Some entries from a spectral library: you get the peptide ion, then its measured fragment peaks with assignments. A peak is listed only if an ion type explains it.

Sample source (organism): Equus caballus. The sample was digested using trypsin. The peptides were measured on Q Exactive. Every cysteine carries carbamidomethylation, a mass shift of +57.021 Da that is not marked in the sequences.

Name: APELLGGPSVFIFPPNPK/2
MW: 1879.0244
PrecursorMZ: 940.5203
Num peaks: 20
102.056 12 imm. E
120.081 18 imm. F
129.103 21 y(1)-H2O
130.087 5 y(1)-NH3
141.102 24 a(2)
147.113 17 y(1)
169.097 35 b(2)
199.109 8 PE-CO internal
226.155 13 y(2)-H2O
227.103 37 PE internal
243.134 10 EL internal
244.166 40 y(2)
298.141 42 b(3)
309.156 22 PPN internal
340.188 35 PEL internal
411.224 14 b(4)
455.262 12 y(4)
552.316 100 y(5)
699.382 13 y(6)
1356.731 11 y(13)
Estimated confidence: 99%